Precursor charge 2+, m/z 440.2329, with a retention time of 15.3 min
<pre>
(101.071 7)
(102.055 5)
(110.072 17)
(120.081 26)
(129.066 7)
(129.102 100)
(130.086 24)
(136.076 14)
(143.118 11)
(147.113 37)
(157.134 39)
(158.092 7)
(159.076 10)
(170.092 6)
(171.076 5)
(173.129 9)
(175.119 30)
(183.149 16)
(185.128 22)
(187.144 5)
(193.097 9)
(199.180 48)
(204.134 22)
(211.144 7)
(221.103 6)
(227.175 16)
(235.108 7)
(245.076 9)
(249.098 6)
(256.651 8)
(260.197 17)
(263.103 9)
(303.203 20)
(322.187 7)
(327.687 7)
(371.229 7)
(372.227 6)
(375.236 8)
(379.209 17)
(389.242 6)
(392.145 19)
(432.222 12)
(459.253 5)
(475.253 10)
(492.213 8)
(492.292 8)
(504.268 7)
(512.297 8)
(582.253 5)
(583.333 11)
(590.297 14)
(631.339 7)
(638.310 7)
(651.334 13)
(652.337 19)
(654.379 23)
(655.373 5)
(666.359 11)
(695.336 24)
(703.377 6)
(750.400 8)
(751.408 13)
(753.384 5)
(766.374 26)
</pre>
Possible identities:
1) IAGYGDVGK [firm]
Modifications: none
Chemical formula: C39H62N10O13
Theoretical neutral mass: 878.4498 Da
Mass error: +1.7 ppm
Intensity explained: 38%
Protein match: Adenosylhomocysteinase (CHLRE_03g204250v5, A8IXE0)
Residues: 266-274
Protein's organism: Chlamydomonas reinhardtii
Observed mass: 878.451 Da
Cleavage: one end was not made by the enzyme
Stretches of unproven order: G5-D6
Labelled peaks: 147.113: y1 +K, 204.134: y2 +G, 303.203: y3 +V, 475.253: y5 +GD, 638.310: y6 +Y, 695.336: y7 +G, 766.374: y8 +A, 185.128: b2 +IA, 129.102: y1-H2O, 130.086: y1-NH3, 157.134: a2, 136.076: imm Y

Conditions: The sample was obtained from Chlamydomonas reinhardtii. Experimental condition: strain: 21gr (CC-1690, mt+); genotype: wild type; material: cilia. Protein cleavage by trypsin. The measurements used Q Exactive HF as the mass spectrometer and HCD for fragmentation.